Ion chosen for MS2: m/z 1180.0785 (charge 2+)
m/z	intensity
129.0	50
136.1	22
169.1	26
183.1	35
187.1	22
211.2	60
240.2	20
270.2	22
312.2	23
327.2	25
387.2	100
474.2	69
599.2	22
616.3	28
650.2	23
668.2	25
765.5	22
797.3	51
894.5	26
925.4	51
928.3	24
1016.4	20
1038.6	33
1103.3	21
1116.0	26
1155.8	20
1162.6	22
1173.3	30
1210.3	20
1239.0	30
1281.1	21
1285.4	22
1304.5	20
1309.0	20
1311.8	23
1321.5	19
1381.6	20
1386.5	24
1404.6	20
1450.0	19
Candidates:
* SDVENADESSSSILKPLISPAAE	high
Modifications: none
Chemical formula: C99H163N25O41
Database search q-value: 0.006
Protein match: Electrogenic sodium bicarbonate cotransporter 1 (Slc4a4, O88343)
Position in protein: 68-90
Protein's organism: Mus musculus
Observed mass: 2358.142 Da
Order taken from the database: S1-A6, D7-I13, P16-I18, P20-E23
Peak labels: y4 (387.2), y5 (474.2), y8 (797.3), y9 (925.4), y10 (1038.6), b6 (616.3), b13 (1321.5), b6-NH3 (599.2), b10-H2O (1016.4), b11-H2O (1103.3), b13-NH3 (1304.5)

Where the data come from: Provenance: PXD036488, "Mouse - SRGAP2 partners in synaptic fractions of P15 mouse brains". Sample origin: Mus musculus. The proteins underwent trypsin digestion. How were the spectra acquired? On Orbitrap Fusion, using HCD. Fragment tolerance: 0.5 m/z.